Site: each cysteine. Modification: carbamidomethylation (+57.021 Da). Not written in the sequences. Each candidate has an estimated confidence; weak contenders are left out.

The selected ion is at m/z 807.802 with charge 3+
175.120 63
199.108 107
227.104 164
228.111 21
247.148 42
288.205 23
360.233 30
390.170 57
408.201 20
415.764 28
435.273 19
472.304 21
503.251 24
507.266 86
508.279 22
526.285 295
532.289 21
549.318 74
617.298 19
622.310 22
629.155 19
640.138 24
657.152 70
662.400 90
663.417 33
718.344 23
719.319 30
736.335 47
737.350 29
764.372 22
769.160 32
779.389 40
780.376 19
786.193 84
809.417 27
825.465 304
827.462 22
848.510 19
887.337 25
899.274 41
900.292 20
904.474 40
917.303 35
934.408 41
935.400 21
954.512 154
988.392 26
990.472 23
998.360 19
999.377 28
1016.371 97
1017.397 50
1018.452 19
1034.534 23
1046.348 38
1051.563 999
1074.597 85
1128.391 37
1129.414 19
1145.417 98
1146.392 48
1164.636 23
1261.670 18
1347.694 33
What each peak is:
mz,ion
175.120,y1 +R
288.205,y2 +L
1074.597,y9
1347.694,y12 +SGE
415.764,b8-H2O^2
472.304,b9-H2O^2
Leading candidate: K(fo)LAPPLVTLLSGEPEVQYVALR, about even
Measured neutral mass: 2420.384 Da

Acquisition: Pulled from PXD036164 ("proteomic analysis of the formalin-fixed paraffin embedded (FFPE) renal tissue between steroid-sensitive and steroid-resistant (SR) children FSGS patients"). The sample was taken from Homo sapiens. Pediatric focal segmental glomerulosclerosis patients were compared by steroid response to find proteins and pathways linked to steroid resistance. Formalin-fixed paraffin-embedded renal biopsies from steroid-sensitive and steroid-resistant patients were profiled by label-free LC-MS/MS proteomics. The sample: material: kidney biopsy, formalin-fixed paraffin-embedded; clinical group: focal segmental glomerulosclerosis (children). Digestion protease: trypsin. How were the spectra acquired? On Q Exactive HF, using HCD.